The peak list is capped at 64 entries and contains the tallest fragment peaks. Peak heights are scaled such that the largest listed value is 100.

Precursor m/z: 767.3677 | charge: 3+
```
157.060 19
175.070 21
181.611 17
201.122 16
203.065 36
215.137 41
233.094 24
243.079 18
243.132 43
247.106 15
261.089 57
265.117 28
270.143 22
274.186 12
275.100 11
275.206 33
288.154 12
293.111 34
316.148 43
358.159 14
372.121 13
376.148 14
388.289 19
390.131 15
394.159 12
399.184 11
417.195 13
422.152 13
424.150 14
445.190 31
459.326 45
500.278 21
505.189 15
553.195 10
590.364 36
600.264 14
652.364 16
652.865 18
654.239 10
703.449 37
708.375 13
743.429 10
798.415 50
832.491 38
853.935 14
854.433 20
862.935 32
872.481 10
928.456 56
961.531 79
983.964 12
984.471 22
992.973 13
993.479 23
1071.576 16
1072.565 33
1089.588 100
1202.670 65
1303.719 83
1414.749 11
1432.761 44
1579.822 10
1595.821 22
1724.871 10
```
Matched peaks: 1089.588 -> y9; 1303.719 -> y11; 961.531 -> y8; 1202.670 -> y10; 261.089 -> internal-EM; 928.456 -> y15^2+; 798.415 -> y13^2+; 459.326 -> y4; 1432.761 -> y12; 316.148 -> b3; 243.132 -> internal-LE; 215.137 -> internal-TL; 832.491 -> y7; 703.449 -> y6; 203.065 -> b2; 590.364 -> y5; 293.111 -> internal-Q(deam)Y; 275.206 -> y2; 1072.565 -> y9-NH3; 862.935 -> y14^2+; 445.190 -> b4; 265.117 -> internal-Q(deam)Y-CO; 233.094 -> internal-EM-CO; 993.479 -> y16^2+ isotope; 984.471 -> y16-NH3^2+; 1595.821 -> y13; 175.070 -> a2; 854.433 -> y14-H2O^2+ isotope; 388.289 -> y3; 243.079 -> internal-EM-H2O; 652.865 -> y11^2+ isotope; 652.364 -> y11^2+; 1071.576 -> y9-H2O; 390.131 -> internal-EMQ(deam); 424.150 -> internal-MQ(deam)Y; 358.159 -> internal-DLE; 376.148 -> internal-YET-H2O; 853.935 -> y14-H2O^2+; 992.973 -> y16^2+; 708.375 -> y12-NH3^2+; 417.195 -> a4; 372.121 -> internal-EMQ(deam)-H2O; 422.152 -> internal-Q(deam)YE; 288.154 -> a3; 983.964 -> y16-H2O^2+; 394.159 -> internal-YET; 1414.749 -> y12-H2O; 553.195 -> internal-EMQ(deam)Y; 1724.871 -> y14
Assignment: SDLEMQ(deam)YETLQEELMALKK (0.99)
Mass error: -6.6 ppm | Cleavages seen: 16 of 18 | Observed mass: 2299.081 Da

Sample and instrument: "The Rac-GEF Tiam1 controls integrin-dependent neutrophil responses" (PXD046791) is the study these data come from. The sample was sourced from Mus musculus. The study asks how the Rac-GEF Tiam1 controls neutrophil adhesion, migration and effector responses. Proteins binding nucleotide-free GST-Rac1-G15A were pulled down from fMLP-stimulated wild type and Tiam1 knockout mouse neutrophils and identified by mass spectrometry. Conditions of this sample: material: neutrophils; treatment: fMLP; bait GST-Rac1-G15A; extract: GST-Rac1-G15A pull-down, high-pH reversed-phase fractions. The digestion used trypsin. Fragmentation: HCD; instrument: Orbitrap Fusion Lumos.